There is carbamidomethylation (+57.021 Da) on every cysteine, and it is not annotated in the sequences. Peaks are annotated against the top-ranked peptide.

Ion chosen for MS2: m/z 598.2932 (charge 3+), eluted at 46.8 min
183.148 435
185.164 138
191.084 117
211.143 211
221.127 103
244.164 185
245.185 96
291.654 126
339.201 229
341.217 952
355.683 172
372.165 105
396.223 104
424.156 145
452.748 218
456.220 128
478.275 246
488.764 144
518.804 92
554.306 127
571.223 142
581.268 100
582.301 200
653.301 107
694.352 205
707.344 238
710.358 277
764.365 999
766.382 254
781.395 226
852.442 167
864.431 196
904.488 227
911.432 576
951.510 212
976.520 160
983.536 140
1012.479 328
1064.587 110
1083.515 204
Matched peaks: 244.164 y2, 341.217 y3, 478.275 y4, 707.344 y7, 764.365 y8, 911.432 y9, 456.220 y9²⁺, 1012.479 y10, 1083.515 y11, 211.143 b2, 339.201 b3, 396.223 b4, 582.301 b5, 710.358 b6, 781.395 b7, 864.431 b8-H2O, 183.148 a2, 554.306 a5, 372.165 QGW internal
Top hit: PLQGWQATFGGGDHPPK
P(correct): 99%
PTMs: none
Mass error: -6.4 ppm
Backbone bonds with an ion: 12 of 16
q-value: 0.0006
Protein: Glutathione S-transferase class-mu 26 kDa isozyme (P08515)
Taxon: Schistosoma japonicum
Specificity: one end was not made by the enzyme

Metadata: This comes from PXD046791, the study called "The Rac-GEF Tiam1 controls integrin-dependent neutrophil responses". Biological source: Mus musculus. Sample details: material: neutrophils; treatment: fMLP; bait GST-Rac1-G15A; extract: GST-Rac1-G15A pull-down, high-pH reversed-phase fractions. Protease: trypsin. Fragment spectra were generated by HCD and measured on Orbitrap Fusion Lumos.